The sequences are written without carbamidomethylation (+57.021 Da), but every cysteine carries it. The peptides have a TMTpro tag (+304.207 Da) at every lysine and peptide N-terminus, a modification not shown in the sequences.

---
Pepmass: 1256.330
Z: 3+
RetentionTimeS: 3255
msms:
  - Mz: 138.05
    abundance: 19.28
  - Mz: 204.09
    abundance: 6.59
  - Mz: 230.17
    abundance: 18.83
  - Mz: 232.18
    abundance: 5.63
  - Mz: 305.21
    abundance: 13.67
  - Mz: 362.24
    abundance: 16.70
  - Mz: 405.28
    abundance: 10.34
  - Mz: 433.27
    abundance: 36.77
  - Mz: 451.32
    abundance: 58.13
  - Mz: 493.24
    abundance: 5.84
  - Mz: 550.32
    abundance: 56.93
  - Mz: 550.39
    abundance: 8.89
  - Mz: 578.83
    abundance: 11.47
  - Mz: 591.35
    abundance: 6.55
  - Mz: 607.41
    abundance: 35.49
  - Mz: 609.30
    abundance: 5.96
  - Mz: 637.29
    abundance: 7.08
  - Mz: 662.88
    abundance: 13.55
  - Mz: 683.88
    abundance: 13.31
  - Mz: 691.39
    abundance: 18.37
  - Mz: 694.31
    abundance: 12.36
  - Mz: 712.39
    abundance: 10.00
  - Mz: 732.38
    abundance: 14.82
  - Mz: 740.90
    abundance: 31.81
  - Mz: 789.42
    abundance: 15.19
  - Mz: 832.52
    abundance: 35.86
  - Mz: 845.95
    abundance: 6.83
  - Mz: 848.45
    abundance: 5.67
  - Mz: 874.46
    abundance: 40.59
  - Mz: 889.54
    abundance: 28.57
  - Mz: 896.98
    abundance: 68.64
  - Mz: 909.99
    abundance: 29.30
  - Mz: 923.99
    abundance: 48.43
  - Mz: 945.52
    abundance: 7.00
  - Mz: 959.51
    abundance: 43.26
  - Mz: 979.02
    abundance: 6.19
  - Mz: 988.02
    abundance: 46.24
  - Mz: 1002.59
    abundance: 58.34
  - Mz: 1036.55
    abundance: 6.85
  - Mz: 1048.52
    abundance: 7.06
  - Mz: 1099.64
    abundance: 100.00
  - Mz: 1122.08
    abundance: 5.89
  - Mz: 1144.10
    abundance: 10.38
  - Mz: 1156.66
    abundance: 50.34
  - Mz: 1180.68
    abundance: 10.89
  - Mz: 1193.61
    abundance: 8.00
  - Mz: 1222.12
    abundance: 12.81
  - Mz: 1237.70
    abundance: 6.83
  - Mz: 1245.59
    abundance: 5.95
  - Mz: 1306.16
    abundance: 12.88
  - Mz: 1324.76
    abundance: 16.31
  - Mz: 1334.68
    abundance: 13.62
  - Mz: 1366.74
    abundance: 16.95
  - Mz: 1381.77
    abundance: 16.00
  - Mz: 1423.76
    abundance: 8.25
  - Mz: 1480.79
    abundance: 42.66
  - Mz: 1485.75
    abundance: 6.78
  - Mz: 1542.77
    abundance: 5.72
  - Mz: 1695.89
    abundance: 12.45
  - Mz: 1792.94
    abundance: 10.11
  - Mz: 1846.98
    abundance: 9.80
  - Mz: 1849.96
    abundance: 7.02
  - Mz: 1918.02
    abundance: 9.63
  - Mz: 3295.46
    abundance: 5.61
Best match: GAP[Oxidation]GEKGEGGP[Oxidation]P[Oxidation]GVAGPP[Oxidation]GGSGPAGPP[Oxidation]GPQGVK (confidence 70%)
Precursor neutral mass: 3765.968 Da
Peak labels: 305.21: cleaved tag; 362.24: b_1; 405.28: a_2; 433.27: b_2; 451.32: y_1; 493.24: internal-PP[Oxidation]GPQ; 550.32: y_8(2+); 550.39: y_2; 578.83: y_9(2+); 607.41: y_3; 662.88: y_11(2+); 691.39: y_12(2+); 732.38: b_5; 789.42: b_11(2+); 832.52: y_5; 845.95: b_12(2+); 848.45: y_16(2+); 874.46: b_13(2+); 889.54: y_6; 896.98: y_17(2+); 923.99: b_14(2+); 959.51: b_15(2+); 979.02: b_16-H2O(2+); 988.02: b_16(2+); 1002.59: y_7; 1036.55: b_17(2+); 1099.64: y_8; 1156.66: y_9; 1193.61: b_21(2+); 1222.12: b_22(2+); 1306.16: b_24(2+); 1324.76: y_11; 1334.68: b_25(2+); 1381.77: y_12; 1695.89: y_16; 1792.94: y_17; 1846.98: b_14; 1849.96: y_18; 1918.02: b_15

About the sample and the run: Sample from Homo sapiens. The protease here was trypsin. Instrument: Orbitrap Exploris 480, HCD.